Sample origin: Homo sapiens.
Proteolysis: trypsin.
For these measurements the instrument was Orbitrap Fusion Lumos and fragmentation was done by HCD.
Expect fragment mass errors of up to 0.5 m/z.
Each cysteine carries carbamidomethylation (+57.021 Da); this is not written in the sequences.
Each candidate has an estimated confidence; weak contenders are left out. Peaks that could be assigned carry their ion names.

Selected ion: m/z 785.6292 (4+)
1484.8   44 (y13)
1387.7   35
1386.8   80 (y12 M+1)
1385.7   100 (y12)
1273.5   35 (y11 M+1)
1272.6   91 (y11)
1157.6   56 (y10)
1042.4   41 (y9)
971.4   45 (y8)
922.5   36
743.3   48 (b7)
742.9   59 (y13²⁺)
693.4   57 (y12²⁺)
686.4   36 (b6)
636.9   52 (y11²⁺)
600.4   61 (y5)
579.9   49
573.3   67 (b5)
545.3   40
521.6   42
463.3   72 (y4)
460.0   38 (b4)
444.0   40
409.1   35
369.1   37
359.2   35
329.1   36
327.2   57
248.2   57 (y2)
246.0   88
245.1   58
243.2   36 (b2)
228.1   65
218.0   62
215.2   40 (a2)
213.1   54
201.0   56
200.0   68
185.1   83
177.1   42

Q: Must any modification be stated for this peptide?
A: No, none.

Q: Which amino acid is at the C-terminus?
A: K (lysine).

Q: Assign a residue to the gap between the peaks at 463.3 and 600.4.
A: The step is 137.1; histidine (H) has residue mass 137.1 and matches it.

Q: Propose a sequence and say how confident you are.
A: IEGCIIGFDEYMNLVLDDAEEIHSKTK, very strong, 99%

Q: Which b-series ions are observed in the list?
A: b2, b4, b5, b6 and b7.

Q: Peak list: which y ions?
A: y2, y4, y5, y8, y9, y10, y11, y12 and y13.